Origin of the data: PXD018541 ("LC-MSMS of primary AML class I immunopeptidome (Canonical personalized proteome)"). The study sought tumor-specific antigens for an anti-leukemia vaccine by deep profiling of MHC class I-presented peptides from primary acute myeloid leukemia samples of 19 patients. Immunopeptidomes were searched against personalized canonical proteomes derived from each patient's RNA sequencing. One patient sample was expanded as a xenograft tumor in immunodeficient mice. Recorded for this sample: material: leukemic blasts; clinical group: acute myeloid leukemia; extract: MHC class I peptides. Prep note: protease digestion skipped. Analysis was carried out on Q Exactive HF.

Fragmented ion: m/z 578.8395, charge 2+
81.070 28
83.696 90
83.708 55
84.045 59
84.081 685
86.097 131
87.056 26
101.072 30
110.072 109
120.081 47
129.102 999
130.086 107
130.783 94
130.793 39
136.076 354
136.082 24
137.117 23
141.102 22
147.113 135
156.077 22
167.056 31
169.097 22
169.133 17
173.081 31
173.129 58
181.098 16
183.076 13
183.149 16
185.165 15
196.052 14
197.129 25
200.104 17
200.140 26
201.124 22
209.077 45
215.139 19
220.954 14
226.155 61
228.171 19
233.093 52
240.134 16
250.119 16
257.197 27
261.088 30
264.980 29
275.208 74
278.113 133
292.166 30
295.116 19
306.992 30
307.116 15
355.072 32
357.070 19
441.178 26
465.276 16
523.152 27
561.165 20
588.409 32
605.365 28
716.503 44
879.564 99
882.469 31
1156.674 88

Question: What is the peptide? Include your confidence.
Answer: YNYKTIVKK (99%)

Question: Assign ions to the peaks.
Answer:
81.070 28 n/a
83.696 90 n/a
83.708 55 n/a
84.045 59 n/a
84.081 685 imm K-NH3
86.097 131 imm L/I
87.056 26 imm N
101.072 30 n/a
110.072 109 n/a
120.081 47 n/a
129.102 999 y1-H2O
130.086 107 y1-NH3
130.783 94 n/a
130.793 39 n/a
136.076 354 imm Y
136.082 24 n/a
137.117 23 n/a
141.102 22 n/a
147.113 135 y1
156.077 22 n/a
167.056 31 n/a
169.097 22 n/a
169.133 17 n/a
173.081 31 n/a
173.129 58 n/a
181.098 16 n/a
183.076 13 n/a
183.149 16 n/a
185.165 15 n/a
196.052 14 n/a
197.129 25 n/a
200.104 17 n/a
200.140 26 n/a
201.124 22 n/a
209.077 45 n/a
215.139 19 n/a
220.954 14 n/a
226.155 61 n/a
228.171 19 n/a
233.093 52 n/a
240.134 16 n/a
250.119 16 a2
257.197 27 y2-H2O
261.088 30 b2-NH3
264.980 29 n/a
275.208 74 y2
278.113 133 b2
292.166 30 n/a
295.116 19 n/a
306.992 30 n/a
307.116 15 n/a
355.072 32 n/a
357.070 19 n/a
441.178 26 b3
465.276 16 n/a
523.152 27 n/a
561.165 20 n/a
588.409 32 y5
605.365 28 n/a
716.503 44 y6
879.564 99 y7
882.469 31 b7
1156.674 88 precursor

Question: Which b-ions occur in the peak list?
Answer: b2, b3 and b7.